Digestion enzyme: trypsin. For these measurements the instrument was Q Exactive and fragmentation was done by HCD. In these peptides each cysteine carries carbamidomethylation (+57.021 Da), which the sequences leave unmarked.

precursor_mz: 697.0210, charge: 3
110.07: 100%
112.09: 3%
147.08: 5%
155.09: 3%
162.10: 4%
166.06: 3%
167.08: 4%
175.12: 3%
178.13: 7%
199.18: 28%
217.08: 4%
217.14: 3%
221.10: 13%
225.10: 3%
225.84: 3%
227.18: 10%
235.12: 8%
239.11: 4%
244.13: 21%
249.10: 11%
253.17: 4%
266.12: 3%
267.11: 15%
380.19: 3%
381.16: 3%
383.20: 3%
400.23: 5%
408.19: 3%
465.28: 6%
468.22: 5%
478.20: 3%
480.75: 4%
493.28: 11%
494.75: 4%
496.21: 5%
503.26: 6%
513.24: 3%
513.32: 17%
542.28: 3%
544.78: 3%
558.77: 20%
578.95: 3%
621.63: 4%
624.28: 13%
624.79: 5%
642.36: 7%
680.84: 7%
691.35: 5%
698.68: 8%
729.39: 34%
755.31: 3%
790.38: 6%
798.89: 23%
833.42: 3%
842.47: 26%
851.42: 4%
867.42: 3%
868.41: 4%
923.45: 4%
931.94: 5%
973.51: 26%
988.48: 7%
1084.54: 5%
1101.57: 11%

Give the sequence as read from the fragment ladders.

At charge 3+, a precursor m/z of 697.0210 gives a neutral mass of 2088.041 Da.

We read the y series from the C-terminus, starting from water plus a proton (19.018):
y1 147.08: +128.06 = Q
y2 244.13: +97.05 = P
y3 400.23: +156.10 = R
y4 513.32: +113.09 = L/I
y5 642.36: +129.04 = E
y6 729.39: +87.03 = S
y7 842.47: +113.08 = L/I
y8 973.51: +131.04 = M
y9 1101.57: +128.06 = Q
The last y ion falls 987.48 short of MH+, which corresponds to an open gap

b series, N-terminal end first, starting from the mass of a proton (1.007):
b2 227.18: +226.17 = a gap consistent with L/I + L/I
b4 493.28: +266.10 = maybe E + H; order not shown
b ion 851.42: +358.14 = an open gap
b ion 988.48: +137.06 = H

Sequence with mass gaps: <gap 226.17><gap 266.10><gap 358.14>HQMLSELRPQ. I and L are not distinguished.

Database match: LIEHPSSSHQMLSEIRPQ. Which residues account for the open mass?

226.17: LI, 226.168 by calculation
266.10: EH, 266.102 by calculation
358.14: PSSS, 358.149 by calculation
Calculated mass 2088.042 Da; observed 2088.041 Da.

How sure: 0.99
Peak identities: 110.07 imm H | 112.09 imm R-NH3 | 147.08 y1 | 199.18 a2 | 217.08 int(SE) | 225.10 int(SH) | 227.18 b2 | 235.12 int(HP) | 239.11 int(EH-CO) | 244.13 y2 | 249.10 int(EH-H2O) | 266.12 int(HQ) | 267.11 int(EH) | 380.19 int(IEH) | 383.20 y3-NH3 | 400.23 y3 | 465.28 a4 | 493.28 b4 | 494.75 b9²⁺ | 496.21 int(PSSSH) | 513.32 y4 | 542.28 y9-H2O²⁺ | 558.77 b10²⁺ | 621.63 y16³⁺ | 642.36 y5 | 680.84 b12²⁺ | 691.35 precursor-NH3³⁺ | 729.39 y6 | 790.38 y14-NH3²⁺ | 798.89 y14²⁺ | 833.42 b8-H2O | 842.47 y7 | 851.42 b8 | 867.42 y15²⁺ | 931.94 y16²⁺ | 973.51 y8 | 988.48 b9 | 1084.54 y9-NH3 | 1101.57 y9